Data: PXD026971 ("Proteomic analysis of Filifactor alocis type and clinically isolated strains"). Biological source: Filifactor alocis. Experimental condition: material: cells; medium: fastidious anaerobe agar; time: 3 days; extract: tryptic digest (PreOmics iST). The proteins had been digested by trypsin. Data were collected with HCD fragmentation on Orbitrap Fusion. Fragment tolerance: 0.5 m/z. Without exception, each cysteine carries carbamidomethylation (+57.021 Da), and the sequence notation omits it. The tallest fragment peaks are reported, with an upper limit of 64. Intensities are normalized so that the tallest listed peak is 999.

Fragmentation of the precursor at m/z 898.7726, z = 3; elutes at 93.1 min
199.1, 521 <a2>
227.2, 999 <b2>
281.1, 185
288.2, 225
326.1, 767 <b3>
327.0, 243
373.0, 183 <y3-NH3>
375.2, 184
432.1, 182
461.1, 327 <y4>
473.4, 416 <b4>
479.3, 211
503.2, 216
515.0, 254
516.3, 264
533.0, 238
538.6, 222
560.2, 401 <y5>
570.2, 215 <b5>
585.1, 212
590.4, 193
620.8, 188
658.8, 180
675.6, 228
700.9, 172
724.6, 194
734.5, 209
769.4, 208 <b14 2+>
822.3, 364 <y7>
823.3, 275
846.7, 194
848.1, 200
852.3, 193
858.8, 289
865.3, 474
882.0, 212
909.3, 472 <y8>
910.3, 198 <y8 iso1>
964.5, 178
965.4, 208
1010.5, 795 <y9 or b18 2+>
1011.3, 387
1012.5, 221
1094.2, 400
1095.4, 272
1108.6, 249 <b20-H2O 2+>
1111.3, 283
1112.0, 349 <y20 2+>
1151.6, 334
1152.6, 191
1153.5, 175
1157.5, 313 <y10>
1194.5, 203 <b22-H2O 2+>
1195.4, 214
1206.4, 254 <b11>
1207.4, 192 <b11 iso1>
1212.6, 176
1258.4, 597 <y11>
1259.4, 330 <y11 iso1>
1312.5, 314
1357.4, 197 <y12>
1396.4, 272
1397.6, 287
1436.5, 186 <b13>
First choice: IIVFPGNYTSNMVTM[Oxidation]TSFDVATNR (0.99)
Calculated mass: 2693.2829 Da
Matched intensity: 47%
Backbone bonds with an ion: 12 of 23
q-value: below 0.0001
Organism: Filifactor alocis
Neutral mass: 2693.296 Da